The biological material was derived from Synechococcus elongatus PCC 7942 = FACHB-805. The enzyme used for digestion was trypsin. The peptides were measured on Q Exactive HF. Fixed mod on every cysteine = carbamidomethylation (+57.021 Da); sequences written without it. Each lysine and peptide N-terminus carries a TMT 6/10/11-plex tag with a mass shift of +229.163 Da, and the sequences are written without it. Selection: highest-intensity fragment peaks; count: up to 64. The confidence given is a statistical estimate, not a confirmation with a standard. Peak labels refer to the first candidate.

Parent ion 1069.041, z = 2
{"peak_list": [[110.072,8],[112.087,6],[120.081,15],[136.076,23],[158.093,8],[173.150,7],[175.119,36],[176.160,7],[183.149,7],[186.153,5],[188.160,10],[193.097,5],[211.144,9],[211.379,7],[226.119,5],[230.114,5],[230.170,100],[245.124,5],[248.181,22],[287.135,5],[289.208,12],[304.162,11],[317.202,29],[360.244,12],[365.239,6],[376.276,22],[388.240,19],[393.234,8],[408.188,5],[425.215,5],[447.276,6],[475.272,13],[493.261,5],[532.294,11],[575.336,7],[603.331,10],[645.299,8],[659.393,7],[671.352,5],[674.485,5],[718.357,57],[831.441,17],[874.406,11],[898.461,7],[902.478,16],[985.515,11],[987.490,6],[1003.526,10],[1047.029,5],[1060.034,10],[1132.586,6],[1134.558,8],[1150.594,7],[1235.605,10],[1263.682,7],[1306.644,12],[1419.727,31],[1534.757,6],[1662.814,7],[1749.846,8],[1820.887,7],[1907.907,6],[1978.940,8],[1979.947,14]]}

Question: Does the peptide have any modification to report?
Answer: No modification to report.

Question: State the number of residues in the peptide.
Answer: It has 18 residues.

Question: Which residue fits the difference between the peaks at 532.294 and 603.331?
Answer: Observed 71.037, residue mass 71.037, matched to alanine (A).

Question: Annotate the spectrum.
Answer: 175.12 is y1 +R, 425.22 is y3 +YS, 645.30 is y5 +GY, 874.41 is y7 +TQ, 987.49 is y8 +I, 1134.56 is y9 +F, 1235.61 is y10 +T, 1306.64 is y11 +A, 1419.73 is y12 +L, 1534.76 is y13 +D, 1662.81 is y15 +GA, 1749.85 is y16 +S, 1820.89 is y17 +A, 317.20 is b1 +S, 388.24 is b2 +A, 475.27 is b3 +S, 532.29 is b4 +G, 603.33 is b5 +A, 718.36 is b6 +D, 831.44 is b7 +L, 902.48 is b8 +A, 1003.53 is b9 +T, 1150.59 is b10 +F, 1263.68 is b11 +I, 158.09 is y1-NH3, 245.12 is y2-NH3, 408.19 is y3-NH3, 985.52 is b9-H2O, 1132.59 is b10-H2O, 289.21 is a1, 360.24 is a2, 447.28 is a3, 575.34 is a5, 1060.03 is parent-H2O 2+, 230.11 is internal TQ, 287.14 is internal TQG, 112.09 is imm R-NH3, 120.08 is imm F, 136.08 is imm Y, 230.17 is intact tag

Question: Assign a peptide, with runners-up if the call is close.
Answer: SASGADLATFITQGYYSR, 99%

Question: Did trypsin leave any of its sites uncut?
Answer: No.

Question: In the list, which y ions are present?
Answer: y1, y3, y5, y7, y8, y9, y10, y11, y12, y13, y15, y16 and y17.

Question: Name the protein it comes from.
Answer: HAD-superfamily hydrolase subfamily IA, variant 3 (Synpcc7942_1885, Q31M04), residues 191 to 208.